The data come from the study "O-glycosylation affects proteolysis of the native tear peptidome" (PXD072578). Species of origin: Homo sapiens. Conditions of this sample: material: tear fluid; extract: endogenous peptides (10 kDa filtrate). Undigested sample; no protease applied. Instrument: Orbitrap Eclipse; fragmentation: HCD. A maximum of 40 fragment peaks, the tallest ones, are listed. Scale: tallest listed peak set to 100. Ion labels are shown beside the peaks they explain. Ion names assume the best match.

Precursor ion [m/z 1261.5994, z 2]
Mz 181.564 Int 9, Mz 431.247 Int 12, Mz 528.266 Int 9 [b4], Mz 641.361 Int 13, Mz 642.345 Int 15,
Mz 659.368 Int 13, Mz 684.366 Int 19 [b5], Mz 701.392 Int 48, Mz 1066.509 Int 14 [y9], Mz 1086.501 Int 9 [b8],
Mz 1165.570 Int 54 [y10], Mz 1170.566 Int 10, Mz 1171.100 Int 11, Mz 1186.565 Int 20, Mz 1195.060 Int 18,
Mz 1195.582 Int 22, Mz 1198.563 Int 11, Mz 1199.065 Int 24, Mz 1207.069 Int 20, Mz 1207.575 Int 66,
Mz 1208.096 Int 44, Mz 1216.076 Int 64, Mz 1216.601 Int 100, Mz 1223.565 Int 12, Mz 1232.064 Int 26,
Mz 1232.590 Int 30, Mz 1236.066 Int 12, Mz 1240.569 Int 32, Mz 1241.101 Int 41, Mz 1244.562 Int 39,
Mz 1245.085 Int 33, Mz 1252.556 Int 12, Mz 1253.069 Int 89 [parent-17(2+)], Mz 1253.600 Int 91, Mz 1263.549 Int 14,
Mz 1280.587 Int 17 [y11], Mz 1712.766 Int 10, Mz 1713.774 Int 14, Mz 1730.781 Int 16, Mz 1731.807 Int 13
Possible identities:
1. AWRNRC(+57.02)QNRDVRQYVQGC(+57.02)GV - 90%
Modified residues: carbamidomethylation on C6 and carbamidomethylation on C18
Formula: C103H164N40O31S2
Mass error: -3.4 ppm
Matched intensity: 19%
Bonds covered: 6 of 19
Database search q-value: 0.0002
Protein match: Lysozyme C (LYZ, P61626)
Protein positions: 129-148
Precursor neutral mass: 2521.184 Da
Order taken from the database: A1-N4, C6-N8, R12-V20